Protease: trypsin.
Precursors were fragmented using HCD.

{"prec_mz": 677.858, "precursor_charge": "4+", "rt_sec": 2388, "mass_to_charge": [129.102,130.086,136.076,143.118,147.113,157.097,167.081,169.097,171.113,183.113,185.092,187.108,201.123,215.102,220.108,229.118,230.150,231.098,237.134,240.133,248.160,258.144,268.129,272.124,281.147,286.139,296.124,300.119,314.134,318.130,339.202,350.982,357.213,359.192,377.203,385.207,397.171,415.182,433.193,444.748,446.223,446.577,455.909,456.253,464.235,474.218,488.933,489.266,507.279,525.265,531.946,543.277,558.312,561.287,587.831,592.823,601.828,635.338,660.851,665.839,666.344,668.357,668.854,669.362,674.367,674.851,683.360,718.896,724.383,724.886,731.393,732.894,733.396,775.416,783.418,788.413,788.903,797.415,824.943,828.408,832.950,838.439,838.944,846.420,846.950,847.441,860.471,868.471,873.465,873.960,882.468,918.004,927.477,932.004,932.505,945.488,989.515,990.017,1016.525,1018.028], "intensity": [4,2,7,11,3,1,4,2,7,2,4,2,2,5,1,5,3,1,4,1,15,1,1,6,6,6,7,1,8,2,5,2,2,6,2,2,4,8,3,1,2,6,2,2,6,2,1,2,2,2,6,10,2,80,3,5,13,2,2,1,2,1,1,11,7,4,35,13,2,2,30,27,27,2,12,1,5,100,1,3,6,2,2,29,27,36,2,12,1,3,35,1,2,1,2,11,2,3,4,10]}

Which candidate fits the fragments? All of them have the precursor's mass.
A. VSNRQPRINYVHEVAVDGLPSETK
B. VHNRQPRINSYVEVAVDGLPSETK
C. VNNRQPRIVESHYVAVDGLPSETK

VHNRQPRINSYVEVAVDGLPSETK, option B. Count of matched b and y ions: 21 for A, 28 for B and 18 for C.

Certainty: 0.99
Ion assignments: 129.102 is y1-H2O, 130.086 is y1-NH3, 136.076 is immonium Y, 143.118 is internal-VA-CO, 147.113 is y1, 157.097 is internal-PS-CO, 167.081 is internal-PS-H2O, 171.113 is internal-VA, 185.092 is internal-PS, 187.108 is internal-VD-CO, 201.123 is internal-VE-CO, 215.102 is internal-VD, 229.118 is internal-VE, 230.150 is y2-H2O, 231.098 is internal-ET, 237.134 is b2, 248.160 is y2, 272.124 is internal-VDG, 281.147 is y5++, 286.139 is internal-AVD, 296.124 is internal-PSE-H2O, 300.119 is internal-SET-H2O, 314.134 is internal-PSE, 318.130 is internal-SET, 359.192 is y3-H2O, 377.203 is y3, 385.207 is internal-VAVD, 415.182 is internal-PSET, 444.748 is b7++, 446.223 is y4-H2O, 455.909 is b11+++, 464.235 is y4, 488.933 is b12+++, 489.266 is b4-H2O, 507.279 is b4, 531.946 is b13+++, 543.277 is y5-H2O, 558.312 is b9++, 561.287 is y5, 592.823 is b10-H2O++, 601.828 is b10++, 635.338 is b5, 674.367 is y6, 674.851 is b11-NH3++, 683.360 is b11++, 724.383 is b12-NH3++, 724.886 is b12-NH3++ M+1, 731.393 is y7, 732.894 is b12++, 733.396 is b12++ M+1, 788.413 is b13-H2O++, 788.903 is b13-NH3++, 797.415 is b13++, 828.408 is y8-H2O, 838.439 is b14-NH3++, 838.944 is b14-NH3++ M+1, 846.420 is y8, 846.950 is b14++, 873.465 is b15-H2O++, 873.960 is b15-NH3++, 882.468 is b15++, 927.477 is y9-H2O, 932.004 is b16++, 932.505 is b16++ M+1, 945.488 is y9, 989.515 is b17++, 990.017 is b17++ M+1, 1016.525 is y10, 1018.028 is b18++